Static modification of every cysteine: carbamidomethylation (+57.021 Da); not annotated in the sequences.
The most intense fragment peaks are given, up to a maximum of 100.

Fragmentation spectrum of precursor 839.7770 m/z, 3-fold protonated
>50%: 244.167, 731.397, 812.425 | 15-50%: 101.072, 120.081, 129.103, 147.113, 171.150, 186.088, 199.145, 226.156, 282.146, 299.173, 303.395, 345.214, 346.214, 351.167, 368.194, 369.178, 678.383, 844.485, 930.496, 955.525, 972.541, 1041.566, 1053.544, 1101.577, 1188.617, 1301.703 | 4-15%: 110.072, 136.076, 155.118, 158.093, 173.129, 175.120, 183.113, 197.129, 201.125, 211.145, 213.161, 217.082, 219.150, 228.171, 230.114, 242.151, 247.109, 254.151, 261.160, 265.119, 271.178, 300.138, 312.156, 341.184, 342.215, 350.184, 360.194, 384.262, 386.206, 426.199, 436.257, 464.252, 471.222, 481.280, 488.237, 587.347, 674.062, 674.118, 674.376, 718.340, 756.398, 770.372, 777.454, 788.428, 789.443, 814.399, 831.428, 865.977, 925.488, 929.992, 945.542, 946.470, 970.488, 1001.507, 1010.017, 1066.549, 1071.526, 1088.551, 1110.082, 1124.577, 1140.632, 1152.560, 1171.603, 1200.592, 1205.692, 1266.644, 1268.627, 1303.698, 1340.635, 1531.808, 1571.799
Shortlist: {"QGLSISSDKATQLSEQLGSELTPK": "99%"}
Theoretical neutral mass: 2516.2970 Da | Share of listed intensity explained: 48% | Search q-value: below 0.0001 | Protein match: Leucine-rich PPR motif-containing protein, mitochondrial (bsf, Q9VJ86) | Residues: 603-626 | Measured neutral mass: 2516.309 Da | Order taken from the database: Q1-G2, S6-Q12, E20-L21
Peak assignments:
ion	m/z
y2	244.167
y7	731.397
y11	1188.617
b3	299.173
y1-H2O	129.103
y8	844.485
b2	186.088
y9	972.541
y12	1301.703
y1	147.113
y3	345.214
b4-H2O	368.194
y10	1101.577
b4-NH3	369.178
y2-H2O	226.156
a1	101.072
b3-NH3	282.146
internal TQ	230.114
b5-H2O	481.280
y19++	1010.017
y6	674.376
internal LS	201.125
internal LS-H2O	183.113
internal SE	217.082
internal LS-CO	173.129
b10-NH3	970.488
b4	386.206
a3	271.178
b8-H2O	770.372
y5	587.347
y21++	1110.082
internal QL	242.151
y19-NH3++	1001.507
a2	158.093

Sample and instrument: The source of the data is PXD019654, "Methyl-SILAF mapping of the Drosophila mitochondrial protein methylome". Taxonomy: Drosophila melanogaster. enzyme=trypsin. Dissociation method: HCD.